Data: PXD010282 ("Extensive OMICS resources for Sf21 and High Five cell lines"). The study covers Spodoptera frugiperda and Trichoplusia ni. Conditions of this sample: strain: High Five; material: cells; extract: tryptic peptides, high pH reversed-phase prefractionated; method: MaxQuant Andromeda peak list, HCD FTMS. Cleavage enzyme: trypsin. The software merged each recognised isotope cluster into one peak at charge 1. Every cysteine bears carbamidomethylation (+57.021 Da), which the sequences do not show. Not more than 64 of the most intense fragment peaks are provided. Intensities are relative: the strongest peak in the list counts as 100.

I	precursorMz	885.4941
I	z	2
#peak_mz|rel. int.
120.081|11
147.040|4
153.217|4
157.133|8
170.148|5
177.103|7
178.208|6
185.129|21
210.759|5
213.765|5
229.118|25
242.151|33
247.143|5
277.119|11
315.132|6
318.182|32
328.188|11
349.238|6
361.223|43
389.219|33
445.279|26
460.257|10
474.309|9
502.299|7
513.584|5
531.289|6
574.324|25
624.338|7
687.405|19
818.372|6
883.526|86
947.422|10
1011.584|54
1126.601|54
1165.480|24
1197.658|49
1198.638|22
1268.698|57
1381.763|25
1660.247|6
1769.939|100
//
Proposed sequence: ALGFLAADGAPVIEGQLK [very high]
Chemical formula: C81H132N20O24; Calculated mass: 1768.9723 Da; Precursor mass error: +0.7 ppm; Explained intensity: 68%; Bonds covered: 11 of 17; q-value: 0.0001; From protein: Protein melted isoform X1 (LOC113504521, A0A7E5WPL5); Protein's organism: Trichoplusia ni; Observed mass: 1768.974 Da; Order taken from the database: A1-L2, G9-A10, P11-V12, G15-K18
Annotated peaks: imm(F) 120.081; a2 157.133; b2 185.129; b3 242.151; int(EGQ) 315.132; int(LGF) 318.182; a4 361.223; b4 389.219; y4 445.279; a5 474.309; b5 502.299; y5 574.324; int(PVIEGQ) 624.338; y6 687.405; y8 883.526; y10 1011.584; y11 1126.601; y12 1197.658; y13 1268.698; y14 1381.763